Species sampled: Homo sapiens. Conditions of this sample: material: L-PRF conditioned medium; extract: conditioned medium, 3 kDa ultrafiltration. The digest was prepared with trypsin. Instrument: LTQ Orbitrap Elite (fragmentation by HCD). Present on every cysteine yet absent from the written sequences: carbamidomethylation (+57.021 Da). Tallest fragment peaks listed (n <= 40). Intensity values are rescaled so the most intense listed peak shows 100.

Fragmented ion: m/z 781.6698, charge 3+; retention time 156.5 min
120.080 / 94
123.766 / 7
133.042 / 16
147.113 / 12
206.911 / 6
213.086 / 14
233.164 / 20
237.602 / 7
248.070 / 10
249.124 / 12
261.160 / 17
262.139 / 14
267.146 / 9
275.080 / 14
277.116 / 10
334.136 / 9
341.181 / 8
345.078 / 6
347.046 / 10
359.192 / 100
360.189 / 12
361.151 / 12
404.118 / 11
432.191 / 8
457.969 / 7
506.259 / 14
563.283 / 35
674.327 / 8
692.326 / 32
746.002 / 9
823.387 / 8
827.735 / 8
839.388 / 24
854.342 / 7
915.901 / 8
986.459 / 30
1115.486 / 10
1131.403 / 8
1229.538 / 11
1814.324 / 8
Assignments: 120.080 (imm(F)), 133.042 (imm(C(cam))), 147.113 (y1), 213.086 (internal PD), 233.164 (a2), 248.070 (internal SC), 249.124 (internal EF-CO), 261.160 (b2), 262.139 (y2), 275.080 (internal CN), 277.116 (internal EF), 341.181 (y3-H2O), 359.192 (y3), 361.151 (internal LSC), 432.191 (internal SCIA), 506.259 (y4), 563.283 (y5), 674.327 (b6-H2O), 692.326 (y6), 823.387 (b7), 839.388 (y7), 986.459 (y8), 1115.486 (y9), 1229.538 (y10)
Match: FLSCIAMMCNEFFEGFPDK - 0.99
Theoretical neutral mass: 2341.9880 Da
Bond coverage: 12 of 18
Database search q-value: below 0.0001
Order not fixed by the main ion series: F1-L2, S3-M7, M8-C9